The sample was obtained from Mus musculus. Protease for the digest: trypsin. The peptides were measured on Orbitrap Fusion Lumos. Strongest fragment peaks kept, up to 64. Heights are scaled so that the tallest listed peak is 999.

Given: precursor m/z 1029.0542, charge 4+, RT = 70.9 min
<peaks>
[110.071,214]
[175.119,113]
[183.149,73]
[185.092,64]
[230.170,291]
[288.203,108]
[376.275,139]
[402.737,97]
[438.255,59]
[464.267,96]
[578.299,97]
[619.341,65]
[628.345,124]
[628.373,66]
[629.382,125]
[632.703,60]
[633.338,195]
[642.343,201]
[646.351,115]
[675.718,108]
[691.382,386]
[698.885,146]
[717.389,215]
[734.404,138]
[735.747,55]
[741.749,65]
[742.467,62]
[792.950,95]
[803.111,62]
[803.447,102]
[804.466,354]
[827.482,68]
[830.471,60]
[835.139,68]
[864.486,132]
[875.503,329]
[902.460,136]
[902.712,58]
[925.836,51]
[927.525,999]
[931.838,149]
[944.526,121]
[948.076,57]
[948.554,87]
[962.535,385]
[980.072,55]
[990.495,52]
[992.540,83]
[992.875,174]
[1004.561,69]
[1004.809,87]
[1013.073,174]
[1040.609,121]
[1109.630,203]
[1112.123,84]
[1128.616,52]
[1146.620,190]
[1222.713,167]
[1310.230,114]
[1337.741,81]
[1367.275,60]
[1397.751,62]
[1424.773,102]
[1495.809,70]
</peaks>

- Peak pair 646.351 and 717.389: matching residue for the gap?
  The distance between the peaks is 71.038, which fits the residue mass of alanine (A), 71.037.

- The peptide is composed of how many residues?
  35 residues.

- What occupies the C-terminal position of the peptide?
  Arginine, R.

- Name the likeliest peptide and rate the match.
  [TMT6plex]-SSSSLLASPSHIAAK[TMT6plex]EPTPSIASDIS[Phospho]LPIATQELR
Estimated confidence: 99%
Runners-up: -

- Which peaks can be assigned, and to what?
  927.53 -> y8, 691.38 -> b5, 962.54 -> b8, 804.47 -> b6, 875.50 -> b7, 230.17 -> intact tag, 717.39 -> y6, 110.07 -> imm. H, 1109.63 -> y10-H3PO4, 642.34 -> b11^2, 633.34 -> b11-H2O^2, 1146.62 -> b10, 1013.07 -> b16^2, 1222.71 -> y11-H3PO4, 931.84 -> b24^3, 698.89 -> b12^2, 734.40 -> b13^2, 864.49 -> b22^3, 629.38 -> internal-AAK[TMT6plex]E, 628.35 -> y5-H2O, 944.53 -> b8-H2O, 1040.61 -> y9, 646.35 -> y5, 1310.23 -> y23-H3PO4^2, 175.12 -> y1, 288.20 -> y2, 675.72 -> b16^3, 1424.77 -> y13-H3PO4, 803.45 -> b20^3+i, 578.30 -> b4, 464.27 -> y8^2, 1004.81 -> precursor-H3PO4^4+i, 948.55 -> b15^2, 1112.12 -> b18^2, 1337.74 -> y12-H3PO4, 1495.81 -> y14-H3PO4, 1004.56 -> precursor-H3PO4^4, 741.75 -> b18^3, 185.09 -> internal-SP, 803.11 -> b20^3, 632.70 -> b15^3, 830.47 -> y7, 1128.62 -> b10-H2O